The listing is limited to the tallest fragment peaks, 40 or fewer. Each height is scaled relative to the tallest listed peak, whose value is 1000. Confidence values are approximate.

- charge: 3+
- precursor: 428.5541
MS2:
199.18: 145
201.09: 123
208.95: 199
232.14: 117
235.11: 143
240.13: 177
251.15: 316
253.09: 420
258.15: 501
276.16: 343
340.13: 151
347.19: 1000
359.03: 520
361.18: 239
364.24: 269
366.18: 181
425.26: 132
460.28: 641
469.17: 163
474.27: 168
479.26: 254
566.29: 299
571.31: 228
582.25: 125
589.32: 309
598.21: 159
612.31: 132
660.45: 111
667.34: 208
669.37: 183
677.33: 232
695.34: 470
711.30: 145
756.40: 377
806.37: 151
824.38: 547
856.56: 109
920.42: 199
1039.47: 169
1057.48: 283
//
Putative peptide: LIHDSEELAEK
How sure: near certain
Formula: C55H90N14O21; Calculated mass: 1282.6405 Da; Intensity explained: 73%; Bonds covered: 8 of 10; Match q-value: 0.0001; Organism: Saccharomyces cerevisiae; Stretches of unproven order: E10-K11
What each peak is:
y2: 276.16
y3: 347.19
y4: 460.28
y5: 589.32
y8: 920.42
y9: 1057.48
b3: 364.24
b4: 479.26
b4++: 240.13
b5: 566.29
b6: 695.34
b7: 824.38
y2-H2O: 258.15
y5-H2O: 571.31
y9-H2O: 1039.47
b6-H2O: 677.33
b7-H2O: 806.37
a2: 199.18
a6: 667.34
internal-AE: 201.09
internal-IH: 251.15
internal-HD: 253.09
internal-HDS: 340.13
internal-IHD: 366.18
internal-HDSE: 469.17

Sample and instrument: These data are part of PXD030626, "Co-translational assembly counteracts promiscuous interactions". The sample comes from Saccharomyces cerevisiae. Sample conditions: material: affinity pull-down eluate. The peptides come from proteins digested with trypsin. MS used: Orbitrap Fusion Lumos. Peaks come from MaxQuant's processed lists, in which most multiply charged fragments are given as 1+.